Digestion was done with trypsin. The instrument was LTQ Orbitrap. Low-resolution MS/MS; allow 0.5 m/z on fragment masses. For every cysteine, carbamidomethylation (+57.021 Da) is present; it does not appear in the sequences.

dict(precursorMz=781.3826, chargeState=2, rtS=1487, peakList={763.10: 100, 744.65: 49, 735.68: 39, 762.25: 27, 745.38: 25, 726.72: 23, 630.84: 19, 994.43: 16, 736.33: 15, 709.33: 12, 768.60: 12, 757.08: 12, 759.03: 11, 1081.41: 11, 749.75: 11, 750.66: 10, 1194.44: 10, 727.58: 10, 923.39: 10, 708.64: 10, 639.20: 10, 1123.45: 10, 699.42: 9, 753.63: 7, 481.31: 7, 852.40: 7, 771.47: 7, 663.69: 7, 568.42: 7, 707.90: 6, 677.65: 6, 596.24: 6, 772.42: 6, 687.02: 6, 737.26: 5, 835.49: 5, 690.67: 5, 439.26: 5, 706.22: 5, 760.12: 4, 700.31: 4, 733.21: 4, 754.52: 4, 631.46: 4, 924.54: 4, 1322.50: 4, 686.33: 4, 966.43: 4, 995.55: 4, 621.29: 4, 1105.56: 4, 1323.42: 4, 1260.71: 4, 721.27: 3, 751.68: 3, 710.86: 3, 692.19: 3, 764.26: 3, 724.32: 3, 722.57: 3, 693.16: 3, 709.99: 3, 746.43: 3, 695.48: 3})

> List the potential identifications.
1. TAEHEAAQQDLQSK[Label:13C(6)]: near certain

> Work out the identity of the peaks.
481.31 (y4), 596.24 (y5), 724.32 (y6), 852.40 (y7), 923.39 (y8), 994.43 (y9), 1123.45 (y10), 630.84 (y11++), 639.20 (b6), 966.43 (b9), 1081.41 (b10), 1194.44 (b11), 1322.50 (b12), 706.22 (y6-H2O), 1105.56 (y10-H2O), 621.29 (b6-H2O), 692.19 (b7-H2O), 924.54 (y8 M+1), 995.55 (y9 M+1), 1323.42 (b12 M+1)

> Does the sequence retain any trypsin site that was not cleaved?
Missed sites: 0.

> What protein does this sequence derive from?
Kinectin (Ktn1, Q61595), residues 511 to 524.